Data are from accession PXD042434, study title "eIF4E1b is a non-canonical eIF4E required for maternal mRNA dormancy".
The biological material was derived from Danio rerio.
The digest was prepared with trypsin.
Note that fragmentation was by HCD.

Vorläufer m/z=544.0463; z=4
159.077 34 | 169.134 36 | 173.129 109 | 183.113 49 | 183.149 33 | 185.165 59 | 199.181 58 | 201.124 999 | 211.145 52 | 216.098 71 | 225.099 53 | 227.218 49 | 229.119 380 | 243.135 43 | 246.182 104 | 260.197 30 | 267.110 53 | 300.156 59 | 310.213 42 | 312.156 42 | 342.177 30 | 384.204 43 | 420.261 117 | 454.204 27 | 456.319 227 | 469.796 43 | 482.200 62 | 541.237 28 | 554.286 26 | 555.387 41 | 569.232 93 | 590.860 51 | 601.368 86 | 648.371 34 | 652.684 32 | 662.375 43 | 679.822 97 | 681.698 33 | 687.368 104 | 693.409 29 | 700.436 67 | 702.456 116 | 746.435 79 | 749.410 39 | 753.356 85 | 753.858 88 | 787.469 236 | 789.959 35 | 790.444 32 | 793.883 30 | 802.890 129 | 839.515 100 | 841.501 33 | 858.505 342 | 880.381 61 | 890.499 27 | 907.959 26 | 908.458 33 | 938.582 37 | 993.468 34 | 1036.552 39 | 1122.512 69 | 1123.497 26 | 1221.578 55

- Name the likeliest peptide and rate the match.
  ISQEHSPVDLEVHFVPLVK, probability 0.99

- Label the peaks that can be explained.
  246.182: y2
456.319: y4
555.387: y5
702.456: y6
839.515: y7
420.261: y7++
938.582: y8
469.796: y8++
590.860: y10++
648.371: y11++
746.435: y13++
687.368: y18+++
201.124: b2
993.468: b9
907.959: b16++
183.113: b2-H2O
312.156: b3-NH3
173.129: a2
183.149: PL-CO internal
211.145: PL internal
216.098: SQ internal
225.099: HS internal
243.135: LE internal
267.110: EH internal
310.213: VPL internal
384.204: VHF internal
482.200: SQEH internal
554.286: PVDLE internal
908.458: b16++ isotope
Probable co-eluting peptide: DLASVNNLLK, charge 2, m/z 543.81; its peaks: b2 229.119, y2 260.197, b3 300.156, y5 601.368, y6 700.436, y7 787.469, y8 858.505